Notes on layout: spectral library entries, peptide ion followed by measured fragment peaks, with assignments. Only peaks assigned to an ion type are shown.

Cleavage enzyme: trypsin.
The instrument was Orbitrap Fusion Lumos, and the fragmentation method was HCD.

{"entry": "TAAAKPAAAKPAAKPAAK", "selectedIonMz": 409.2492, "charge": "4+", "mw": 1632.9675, "mzs": [141.1023, 143.0816, 145.0971, 147.1128, 155.0816, 169.0972, 173.0921, 193.6236, 200.1395, 218.1500, 240.1343, 244.1292, 271.1765, 289.1872, 297.1923, 311.1715, 368.2293, 377.2348, 386.2399, 439.2663, 536.3187, 585.3716, 596.3640, 656.4086, 753.4609, 881.5553], "intensities": [14, 8, 100, 10, 4, 22, 33, 3, 32, 9, 33, 6, 7, 4, 3, 25, 19, 18, 34, 22, 4, 8, 18, 9, 37, 3], "annotation": ["PA-CO internal", "AA internal", "y3²⁺", "y1", "b2-H2O", "PA internal", "b2", "y4²⁺", "y2-H2O", "y2", "PAA internal", "b3", "y3-H2O", "y3", "AKP internal", "PAAA internal", "y4-H2O", "y8²⁺", "y4", "PAAAK internal", "PAAAKP internal", "y6", "y13²⁺", "y7", "y8", "y9"]}
How sure: 99%

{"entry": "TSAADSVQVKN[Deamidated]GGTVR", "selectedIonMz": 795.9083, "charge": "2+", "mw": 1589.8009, "mzs": [143.0812, 161.0919, 171.0762, 175.1187, 189.0868, 228.1342, 242.1132, 258.1082, 260.1238, 315.1665, 331.1606, 345.1403, 446.1875, 489.2778, 515.2087, 533.2191, 573.3172, 586.2906, 604.3043, 614.2776, 666.3519, 701.8661, 732.3989, 831.4672, 942.5058, 959.5257, 1058.5950, 1145.6259, 1260.6511, 1331.6864], "intensities": [9, 11, 31, 30, 18, 9, 49, 14, 23, 10, 11, 15, 14, 100, 15, 8, 10, 8, 96, 9, 9, 8, 57, 32, 13, 53, 16, 19, 15, 9], "annotation": ["AA internal", "a2", "b2-H2O", "y1", "b2", "VQ internal", "b3-H2O", "AAD internal", "b3", "SVQ internal", "b4", "SAAD internal", "b5", "y5", "b6-H2O", "b6", "y11²⁺", "y6-H2O", "y6", "b7-H2O", "y13²⁺", "y14²⁺", "y7", "y8", "y9-NH3", "y9", "y10", "y11", "y12", "y13"]}
How sure: 99%

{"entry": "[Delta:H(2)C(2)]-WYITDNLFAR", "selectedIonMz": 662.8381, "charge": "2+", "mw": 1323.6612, "mzs": [120.0809, 136.0758, 159.0918, 175.1191, 185.1075, 187.1445, 213.1025, 215.1393, 246.1561, 348.1710, 375.2030, 376.1658, 393.2244, 620.3515, 735.3778, 836.4258, 949.5093, 1112.5719], "intensities": [34, 29, 16, 41, 100, 9, 12, 10, 13, 59, 9, 31, 17, 48, 31, 100, 76, 65], "annotation": ["imm. F", "imm. Y", "imm. W", "y1", "a1", "IT-CO internal", "b1", "IT internal", "y2", "a2", "NLF internal", "b2", "y3", "y5", "y6", "y7", "y8", "y9"]}
How sure: 85%

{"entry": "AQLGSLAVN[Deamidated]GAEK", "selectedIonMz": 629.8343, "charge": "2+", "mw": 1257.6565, "mzs": [129.1021, 130.0861, 147.1126, 157.1336, 173.1284, 183.0764, 183.1128, 185.1285, 200.1030, 201.1234, 258.1449, 404.2145, 519.2418, 618.3109, 689.3470, 802.4305, 946.4880, 1059.5709], "intensities": [55, 13, 21, 8, 12, 31, 11, 8, 100, 19, 10, 28, 40, 14, 25, 9, 26, 24], "annotation": ["y1-H2O", "y1-NH3", "y1", "LA-CO internal", "SL-CO internal", "b2-NH3", "SL-H2O internal", "LA internal", "b2", "SL internal", "y2-H2O", "y4", "y5", "y6", "y7", "y8", "y10", "y11"]}
How sure: 99%